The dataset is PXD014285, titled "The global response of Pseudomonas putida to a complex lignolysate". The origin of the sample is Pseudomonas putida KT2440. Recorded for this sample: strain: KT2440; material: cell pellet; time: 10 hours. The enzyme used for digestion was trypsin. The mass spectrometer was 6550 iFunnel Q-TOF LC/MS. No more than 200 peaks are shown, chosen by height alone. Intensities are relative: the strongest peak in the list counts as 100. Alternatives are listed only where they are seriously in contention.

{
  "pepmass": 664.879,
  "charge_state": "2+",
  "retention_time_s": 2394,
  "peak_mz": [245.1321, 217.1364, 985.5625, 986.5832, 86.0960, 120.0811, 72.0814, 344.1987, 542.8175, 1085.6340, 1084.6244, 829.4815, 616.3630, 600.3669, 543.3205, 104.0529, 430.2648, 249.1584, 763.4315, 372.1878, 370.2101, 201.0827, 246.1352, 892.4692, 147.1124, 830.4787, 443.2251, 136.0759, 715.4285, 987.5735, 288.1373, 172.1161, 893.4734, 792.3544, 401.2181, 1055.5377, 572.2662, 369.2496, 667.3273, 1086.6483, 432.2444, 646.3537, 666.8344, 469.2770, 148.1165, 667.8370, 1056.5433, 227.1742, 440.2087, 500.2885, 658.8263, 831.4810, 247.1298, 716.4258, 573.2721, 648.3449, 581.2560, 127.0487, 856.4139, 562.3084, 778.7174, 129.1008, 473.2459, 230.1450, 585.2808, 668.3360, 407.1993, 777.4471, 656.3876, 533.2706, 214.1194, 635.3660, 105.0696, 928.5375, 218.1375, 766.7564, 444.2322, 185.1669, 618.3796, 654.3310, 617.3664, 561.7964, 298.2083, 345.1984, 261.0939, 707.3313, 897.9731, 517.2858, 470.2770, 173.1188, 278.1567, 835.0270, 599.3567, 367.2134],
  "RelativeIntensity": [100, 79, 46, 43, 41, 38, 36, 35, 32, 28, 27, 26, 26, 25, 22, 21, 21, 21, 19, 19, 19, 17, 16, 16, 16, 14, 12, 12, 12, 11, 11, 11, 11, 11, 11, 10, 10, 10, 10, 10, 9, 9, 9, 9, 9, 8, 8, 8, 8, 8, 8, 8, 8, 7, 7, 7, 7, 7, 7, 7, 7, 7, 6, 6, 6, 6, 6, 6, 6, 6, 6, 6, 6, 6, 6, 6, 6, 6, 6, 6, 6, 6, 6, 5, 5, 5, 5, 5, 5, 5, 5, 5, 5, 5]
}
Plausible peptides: {"MLVGVNVLADAVK": 0.99}
PTMs: none
Chemical formula: C59H105N15O17S
Matched intensity: 51%
Cleavages seen: 9 of 12
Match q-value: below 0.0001
Source protein: Chaperonin GroEL (groEL, Q88N55)
Residues: 16-28
Residues whose order the peaks leave open: L8-A9, D10-V12
Peak assignments: 72.0814 -> immonium V, 86.0960 -> immonium L/I, 104.0529 -> immonium M, 129.1008 -> y1-H2O, 147.1124 -> y1, 214.1194 -> internal VN, 217.1364 -> a2, 218.1375 -> a2 isotope, 245.1321 -> b2, 246.1352 -> b2 isotope, 344.1987 -> b3, 345.1984 -> b3 isotope, 369.2496 -> internal LVGV, 401.2181 -> b4, 432.2444 -> y4, 500.2885 -> b5, 542.8175 -> y11^2+, 543.3205 -> y11^2+ isotope, 599.3567 -> y12^2+, 616.3630 -> y6, 617.3664 -> y6 isotope, 715.4285 -> y7, 716.4258 -> y7 isotope, 829.4815 -> y8, 830.4787 -> y8 isotope, 831.4810 -> y8 2nd isotope, 928.5375 -> y9, 985.5625 -> y10, 1084.6244 -> y11, 1085.6340 -> y11 isotope